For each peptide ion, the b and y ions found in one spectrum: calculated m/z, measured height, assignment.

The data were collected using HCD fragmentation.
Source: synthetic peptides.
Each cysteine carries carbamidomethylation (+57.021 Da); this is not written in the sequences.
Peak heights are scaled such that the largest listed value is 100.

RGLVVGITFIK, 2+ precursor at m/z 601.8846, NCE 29
147.113 68 y1
260.197 42 y2
348.232 4 b7++
398.756 27 b8++
407.265 19 y3
426.282 2 b4
508.313 13 y4
525.351 4 b5
582.372 15 b6
678.419 3 y6
695.456 26 b7
796.504 55 b8
943.572 100 b9
1056.656 47 b10

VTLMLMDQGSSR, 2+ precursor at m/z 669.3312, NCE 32
175.119 28 y1
201.123 69 b2
314.207 17 b3
349.183 4 y3
406.204 15 y4
445.248 8 b4
534.263 44 y5
558.332 6 b5
649.290 39 y6
780.331 93 y7
893.415 100 y8
1024.455 77 y9
1137.539 43 y10
1238.587 9 y11

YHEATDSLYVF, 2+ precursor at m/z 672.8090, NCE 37
166.086 100 y1
265.155 13 y2
301.130 25 b2
430.172 21 b3
501.209 10 b4
602.257 6 b5
717.284 13 b6
804.316 22 b7
917.400 23 b8
1080.463 7 b9